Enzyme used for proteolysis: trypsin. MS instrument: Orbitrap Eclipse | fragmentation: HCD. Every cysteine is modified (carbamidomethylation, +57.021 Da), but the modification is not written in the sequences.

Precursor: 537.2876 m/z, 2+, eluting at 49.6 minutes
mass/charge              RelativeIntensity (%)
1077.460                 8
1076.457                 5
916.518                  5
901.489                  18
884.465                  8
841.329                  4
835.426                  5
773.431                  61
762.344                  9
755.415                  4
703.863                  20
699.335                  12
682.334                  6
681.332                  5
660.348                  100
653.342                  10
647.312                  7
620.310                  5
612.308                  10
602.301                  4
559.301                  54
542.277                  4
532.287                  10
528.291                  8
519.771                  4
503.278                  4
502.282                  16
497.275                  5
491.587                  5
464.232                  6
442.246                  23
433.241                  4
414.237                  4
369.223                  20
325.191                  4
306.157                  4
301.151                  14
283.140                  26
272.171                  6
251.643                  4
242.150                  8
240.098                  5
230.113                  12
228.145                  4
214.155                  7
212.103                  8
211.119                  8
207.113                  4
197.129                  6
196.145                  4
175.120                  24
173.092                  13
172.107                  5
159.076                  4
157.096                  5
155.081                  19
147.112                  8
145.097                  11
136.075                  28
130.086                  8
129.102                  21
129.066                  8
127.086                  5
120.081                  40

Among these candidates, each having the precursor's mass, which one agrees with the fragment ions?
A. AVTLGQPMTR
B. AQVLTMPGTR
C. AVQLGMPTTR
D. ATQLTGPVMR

D; ATQLTGPVMR.

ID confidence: 0.99
Fragment ions: 145.097 (a2), 155.081 (b2-18), 159.076 (int TG), 173.092 (b2), 175.120 (y1), 197.129 (int PV), 212.103 (int TQ-18), 214.155 (int QL-28), 230.113 (int TQ), 242.150 (int QL), 283.140 (b3-18), 301.151 (b3), 306.157 (y2), 414.237 (b4), 442.246 (y8-18^2), 497.275 (b5-18), 502.282 (y4), 528.291 (precursor-18^2), 542.277 (y5-17), 559.301 (y5), 660.348 (y6), 755.415 (y7-18), 773.431 (y7), 884.465 (y8-17), 901.489 (y8)